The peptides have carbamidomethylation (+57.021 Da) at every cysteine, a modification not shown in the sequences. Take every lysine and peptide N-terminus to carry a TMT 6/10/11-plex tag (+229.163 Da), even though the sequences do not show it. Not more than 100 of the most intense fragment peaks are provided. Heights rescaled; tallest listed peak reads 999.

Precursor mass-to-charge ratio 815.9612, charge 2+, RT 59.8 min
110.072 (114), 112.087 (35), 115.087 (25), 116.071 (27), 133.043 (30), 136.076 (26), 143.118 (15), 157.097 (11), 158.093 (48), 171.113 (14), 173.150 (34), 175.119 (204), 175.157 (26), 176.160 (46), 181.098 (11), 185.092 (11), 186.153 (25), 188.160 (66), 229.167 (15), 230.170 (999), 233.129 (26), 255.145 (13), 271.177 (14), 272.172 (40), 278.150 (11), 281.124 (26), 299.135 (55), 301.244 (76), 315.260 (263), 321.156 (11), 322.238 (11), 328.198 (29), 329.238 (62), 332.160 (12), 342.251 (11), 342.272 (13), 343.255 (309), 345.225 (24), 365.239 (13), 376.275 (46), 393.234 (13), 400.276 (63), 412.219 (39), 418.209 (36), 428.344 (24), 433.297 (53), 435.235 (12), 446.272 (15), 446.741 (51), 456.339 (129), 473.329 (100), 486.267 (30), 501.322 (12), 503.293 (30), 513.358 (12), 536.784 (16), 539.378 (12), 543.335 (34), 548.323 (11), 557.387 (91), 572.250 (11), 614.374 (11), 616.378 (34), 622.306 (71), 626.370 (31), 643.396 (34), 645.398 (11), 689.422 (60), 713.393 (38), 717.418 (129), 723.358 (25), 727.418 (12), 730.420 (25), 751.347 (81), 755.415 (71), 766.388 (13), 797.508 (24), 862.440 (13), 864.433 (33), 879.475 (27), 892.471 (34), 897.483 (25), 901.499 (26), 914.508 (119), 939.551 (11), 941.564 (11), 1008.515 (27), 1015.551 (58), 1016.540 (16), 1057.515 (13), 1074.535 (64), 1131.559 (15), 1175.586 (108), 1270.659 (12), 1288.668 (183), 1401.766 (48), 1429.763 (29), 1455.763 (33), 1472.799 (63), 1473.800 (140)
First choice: ILTCPSNLGTGLR (99%)
Modified residues: only the fixed ones | Error: +0.2 ppm | Bond coverage: 10 of 12 | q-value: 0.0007 | Termini: one end was not made by the enzyme | Order taken from the database: P5-S6, G11-L12
Peak labels: 112.087 [imm(R-NH3)], 133.043 [imm(C(cam))], 158.093 [y1-NH3], 175.119 [y1], 230.170 [cleaved tag], 271.177 [y2-NH3], 281.124 [internal PSN-H2O], 299.135 [internal PSN], 315.260 [a1], 328.198 [y3-NH3], 343.255 [b1], 345.225 [y3], 412.219 [internal PSNL], 428.344 [a2], 446.272 [y4], 456.339 [b2], 486.267 [y5-NH3], 503.293 [y5], 539.378 [b3-H2O], 557.387 [b3], 616.378 [y6], 689.422 [a4], 713.393 [y7-NH3], 717.418 [b4], 730.420 [y7], 897.483 [y9-NH3], 901.499 [b6], 914.508 [y9], 1015.551 [b7], 1057.515 [y10-NH3], 1074.535 [y10], 1175.586 [y11], 1270.659 [y12-H2O], 1288.668 [y12]

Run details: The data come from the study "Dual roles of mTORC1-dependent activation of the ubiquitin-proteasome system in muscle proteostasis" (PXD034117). This sample is of Mus musculus origin. Experimental condition: material: skeletal muscle. The sample was digested using trypsin. The mass spectrometer was Q Exactive HF.